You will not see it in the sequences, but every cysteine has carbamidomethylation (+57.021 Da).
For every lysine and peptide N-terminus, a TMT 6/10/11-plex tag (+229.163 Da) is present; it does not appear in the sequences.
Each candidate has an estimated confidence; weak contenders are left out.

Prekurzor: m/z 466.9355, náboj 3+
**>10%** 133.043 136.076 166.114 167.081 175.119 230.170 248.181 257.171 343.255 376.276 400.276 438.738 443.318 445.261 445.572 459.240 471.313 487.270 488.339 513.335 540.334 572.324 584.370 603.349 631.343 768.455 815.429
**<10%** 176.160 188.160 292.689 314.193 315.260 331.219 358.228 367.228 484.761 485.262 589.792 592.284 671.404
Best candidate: IGACPSAHK
P(correct): 99%
Modified residues: only the fixed ones; Chemical formula: C55[13C]8H105N15[15N]2O16S; Error: -0.6 ppm; Share of listed intensity explained: 58%; Protein's organism: Homo sapiens; Neutral mass: 1397.785 Da
Assignments: y1+ +K at 376.28, y2+ +H at 513.34, y2++ at 257.17, y3+ +A at 584.37, y3++ at 292.69, y4+ +S at 671.40, y5+ +P at 768.46, b1+ +I at 343.26, b2+ +G at 400.28, b3+ +A at 471.31, b4+ +C at 631.34, b6+ +PS at 815.43, a1+ at 315.26, a3+ at 443.32, a4+ at 603.35, imm(C(cam)) at 133.04, cleaved tag at 230.17

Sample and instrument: The sample under study is from Homo sapiens. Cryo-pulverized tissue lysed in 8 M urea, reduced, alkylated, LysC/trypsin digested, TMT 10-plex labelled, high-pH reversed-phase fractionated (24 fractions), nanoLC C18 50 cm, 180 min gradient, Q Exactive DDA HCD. Experimental condition: material: lung tissue; clinical group: never-smoker lung adenocarcinoma without EGFR or ALK alteration; extract: tryptic peptides, high-pH reversed-phase fraction, global proteome; fraction: 3. Digested with trypsin. The spectra come from Q Exactive, and fragmentation was by HCD.